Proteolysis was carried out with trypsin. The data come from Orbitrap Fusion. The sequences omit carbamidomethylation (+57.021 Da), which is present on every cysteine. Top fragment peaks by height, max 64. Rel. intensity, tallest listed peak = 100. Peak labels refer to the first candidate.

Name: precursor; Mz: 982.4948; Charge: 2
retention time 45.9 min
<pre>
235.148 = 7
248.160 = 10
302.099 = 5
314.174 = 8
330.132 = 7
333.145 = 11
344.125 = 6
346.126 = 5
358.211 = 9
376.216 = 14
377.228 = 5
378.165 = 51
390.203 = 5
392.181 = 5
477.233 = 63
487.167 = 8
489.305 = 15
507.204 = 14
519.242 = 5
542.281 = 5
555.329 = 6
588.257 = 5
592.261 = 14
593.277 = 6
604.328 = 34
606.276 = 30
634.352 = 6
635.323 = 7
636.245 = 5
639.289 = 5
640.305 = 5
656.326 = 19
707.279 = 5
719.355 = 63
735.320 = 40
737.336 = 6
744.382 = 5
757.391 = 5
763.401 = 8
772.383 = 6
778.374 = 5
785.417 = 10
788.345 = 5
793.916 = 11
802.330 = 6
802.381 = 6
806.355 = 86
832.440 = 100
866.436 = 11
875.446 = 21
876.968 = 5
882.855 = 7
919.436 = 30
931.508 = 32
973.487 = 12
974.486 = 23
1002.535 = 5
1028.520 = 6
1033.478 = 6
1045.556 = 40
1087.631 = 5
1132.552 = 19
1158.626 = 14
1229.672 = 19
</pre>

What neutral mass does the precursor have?
1962.975 Da, the result of (m/z minus 1.00728) times 2.

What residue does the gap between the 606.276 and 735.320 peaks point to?
Subtraction gives 129.044, which matches the residue mass of glutamate (E) (129.043).

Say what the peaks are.
248.16: y2; 358.21: y3-H2O; 376.22: y3; 378.17: b3; 392.18: YVE internal; 477.23: b4; 489.31: y4; 604.33: y5; 606.28: b5; 719.36: y6; 735.32: b6; 744.38: y13++; 788.35: b7-H2O; 793.92: y14++; 806.36: b7; 832.44: y7; 866.44: y15-H2O++; 875.45: y15++; 919.44: b8; 931.51: y8; 973.49: precursor-H2O++; 1028.52: y9-NH3; 1033.48: b9; 1045.56: y9; 1132.55: b10; 1158.63: y10; 1229.67: y11

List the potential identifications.
1. DVYVEEALNVLDDLQTK [99%]